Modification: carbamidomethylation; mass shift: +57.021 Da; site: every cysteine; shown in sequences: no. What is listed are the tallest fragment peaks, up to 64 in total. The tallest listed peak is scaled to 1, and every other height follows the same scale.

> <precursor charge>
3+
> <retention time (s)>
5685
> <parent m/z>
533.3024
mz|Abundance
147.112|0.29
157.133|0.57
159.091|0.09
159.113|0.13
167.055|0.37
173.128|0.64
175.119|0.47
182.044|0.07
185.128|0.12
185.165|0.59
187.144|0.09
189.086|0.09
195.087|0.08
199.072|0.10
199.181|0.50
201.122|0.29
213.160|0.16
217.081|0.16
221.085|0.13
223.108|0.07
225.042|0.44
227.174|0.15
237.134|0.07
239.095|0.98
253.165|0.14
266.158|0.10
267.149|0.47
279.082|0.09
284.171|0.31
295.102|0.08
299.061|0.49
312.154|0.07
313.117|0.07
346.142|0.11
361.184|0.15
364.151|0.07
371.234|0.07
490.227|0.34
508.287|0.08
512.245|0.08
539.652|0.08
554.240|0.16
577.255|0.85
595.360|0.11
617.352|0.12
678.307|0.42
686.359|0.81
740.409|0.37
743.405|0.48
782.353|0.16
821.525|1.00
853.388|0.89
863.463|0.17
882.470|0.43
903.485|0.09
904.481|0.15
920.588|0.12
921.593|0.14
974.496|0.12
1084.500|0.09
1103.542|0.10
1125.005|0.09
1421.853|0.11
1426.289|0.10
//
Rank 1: LLIRPLDVTSEADR
Conf.: 0.99
Lower-ranked matches: none close
PTMs: none; Chemical formula: C69H120N20O23; Calculated monoisotopic mass: 1596.8835 Da; Precursor error: +1.2 ppm; Bond coverage: 7 of 13; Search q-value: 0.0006; Protein match: Putative oxidoreductase (Bd0037, Q6MRN8); Protein positions: 67-80; Taxon: Bdellovibrio bacteriovorus; Measured neutral mass: 1596.885 Da; Order not fixed by the main ion series: I3-D7, A12-D13
Matched peaks: 175.119 is y1 | 361.184 is y3 | 490.227 is y4 | 577.255 is y5 | 678.307 is y6 | 686.359 is y12(2+) | 227.174 is b2 | 821.525 is b7 | 920.588 is b8 | 199.181 is a2

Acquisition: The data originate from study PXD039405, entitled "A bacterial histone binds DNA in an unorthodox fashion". Recorded for this sample: organism: Bdellovibrio bacteriovorus; material: cells; extract: whole cell extract; method: Q Exactive, HCD, 120 min gradient. Proteins were proteolysed with trypsin. The technique used to fragment the peptides was HCD.